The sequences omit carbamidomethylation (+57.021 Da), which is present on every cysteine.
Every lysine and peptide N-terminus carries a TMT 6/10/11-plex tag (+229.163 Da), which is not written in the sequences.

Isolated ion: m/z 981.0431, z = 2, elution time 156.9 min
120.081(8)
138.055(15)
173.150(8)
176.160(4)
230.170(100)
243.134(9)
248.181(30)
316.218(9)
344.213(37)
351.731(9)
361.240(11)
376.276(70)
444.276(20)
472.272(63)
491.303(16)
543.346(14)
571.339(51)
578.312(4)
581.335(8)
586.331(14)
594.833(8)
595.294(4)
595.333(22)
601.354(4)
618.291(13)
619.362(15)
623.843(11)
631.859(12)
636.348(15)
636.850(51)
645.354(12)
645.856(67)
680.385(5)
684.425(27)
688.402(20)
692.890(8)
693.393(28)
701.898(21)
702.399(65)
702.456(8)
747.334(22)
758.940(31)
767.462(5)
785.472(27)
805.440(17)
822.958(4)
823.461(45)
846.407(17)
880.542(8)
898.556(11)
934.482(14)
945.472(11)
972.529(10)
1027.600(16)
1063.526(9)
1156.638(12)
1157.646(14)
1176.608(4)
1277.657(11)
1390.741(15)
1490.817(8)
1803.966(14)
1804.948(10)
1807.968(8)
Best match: NQVLTLEEWQDK
Reliability: 0.99
Modified residues: only the fixed ones | Chemical formula: C82[13C]8H143N19[15N]2O27 | Precursor mass error: +2.3 ppm | Explained intensity: 48% | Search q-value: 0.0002 | Protein match: Thiopurine S-methyltransferase (TPMT, P51580) | Protein positions: 21-32 | Species: Homo sapiens | Observed mass: 1960.072 Da
Labelled peaks:
120.081(8) n/a
138.055(15) n/a
173.150(8) n/a
176.160(4) n/a
230.170(100) intact tag
243.134(9) n/a
248.181(30) n/a
316.218(9) a1
344.213(37) b1
351.731(9) n/a
361.240(11) n/a
376.276(70) y1
444.276(20) a2
472.272(63) b2
491.303(16) y2
543.346(14) a3
571.339(51) b3
578.312(4) n/a
581.335(8) n/a
586.331(14) n/a
594.833(8) n/a
595.294(4) n/a
595.333(22) n/a
601.354(4) y3-H2O
618.291(13) n/a
619.362(15) y3
623.843(11) n/a
631.859(12) n/a
636.348(15) n/a
636.850(51) n/a
645.354(12) n/a
645.856(67) n/a
680.385(5) n/a
684.425(27) b4
688.402(20) n/a
692.890(8) n/a
693.393(28) n/a
701.898(21) n/a
702.399(65) n/a
702.456(8) n/a
747.334(22) n/a
758.940(31) n/a
767.462(5) b5-H2O
785.472(27) b5
805.440(17) y4
822.958(4) n/a
823.461(45) n/a
846.407(17) n/a
880.542(8) b6-H2O
898.556(11) b6
934.482(14) y5
945.472(11) n/a
972.529(10) parent-NH3++
1027.600(16) b7
1063.526(9) y6
1156.638(12) b8
1157.646(14) b8 isotope
1176.608(4) y7
1277.657(11) y8
1390.741(15) y9
1490.817(8) n/a
1803.966(14) n/a
1804.948(10) n/a
1807.968(8) n/a

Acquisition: Origin (species): Homo sapiens. The proteins had been digested by trypsin. The measurements used Q Exactive as the mass spectrometer and HCD for fragmentation.